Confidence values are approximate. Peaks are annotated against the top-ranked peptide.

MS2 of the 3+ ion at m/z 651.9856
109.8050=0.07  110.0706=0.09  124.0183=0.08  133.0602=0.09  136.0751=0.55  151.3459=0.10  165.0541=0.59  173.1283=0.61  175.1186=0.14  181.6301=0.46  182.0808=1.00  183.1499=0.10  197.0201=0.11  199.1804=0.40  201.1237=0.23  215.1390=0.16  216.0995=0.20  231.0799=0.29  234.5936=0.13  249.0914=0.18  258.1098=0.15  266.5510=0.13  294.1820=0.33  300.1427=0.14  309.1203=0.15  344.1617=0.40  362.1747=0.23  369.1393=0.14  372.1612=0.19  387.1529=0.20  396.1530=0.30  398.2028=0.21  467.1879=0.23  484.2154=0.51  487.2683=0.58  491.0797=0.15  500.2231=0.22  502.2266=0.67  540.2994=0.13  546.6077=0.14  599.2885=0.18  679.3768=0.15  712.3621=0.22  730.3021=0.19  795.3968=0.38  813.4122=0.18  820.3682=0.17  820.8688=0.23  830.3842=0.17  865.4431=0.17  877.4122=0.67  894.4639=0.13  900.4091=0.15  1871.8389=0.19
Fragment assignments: 182.08 [y1 +Y] | 216.10 [b2 +QS] | 344.16 [b3 +Q] | 502.23 [b5 +SA] | 599.29 [b6 +P] | 712.36 [b7 +L] | 813.41 [b8 +T] | 484.22 [b5-H2O] | 795.40 [b8-H2O] | 894.46 [b9-H2O] | 362.17 [int. IM[+15.9949]T] | 369.14 [int. EEQ-H2O] | 387.15 [int. EEQ] | 136.08 [immonium Y]
Putative peptide: QSQSAPLTVEEQIM[+15.9949]TIY
Reliability: 0.90
Cleavages seen: 7 of 16
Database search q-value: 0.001
Protein: ATP synthase subunit alpha, chloroplastic (atpA, P56757)
Position in protein: 423-439
Organism: Arabidopsis thaliana
Peptide ends: one end was not made by the enzyme

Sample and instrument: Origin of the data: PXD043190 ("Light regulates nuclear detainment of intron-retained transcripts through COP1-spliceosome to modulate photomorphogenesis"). The sample under study is from Arabidopsis thaliana. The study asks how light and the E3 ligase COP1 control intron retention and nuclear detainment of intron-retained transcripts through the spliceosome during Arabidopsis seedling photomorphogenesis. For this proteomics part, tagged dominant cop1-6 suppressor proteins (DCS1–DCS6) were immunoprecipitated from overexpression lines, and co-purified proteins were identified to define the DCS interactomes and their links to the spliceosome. Conditions of this sample: genotype: DCS2 overexpression (YFP tag); treatment: immunoprecipitation bait DCS2 (YFP tag). Digested with trypsin. Fragmentation: HCD; instrument: Orbitrap Fusion.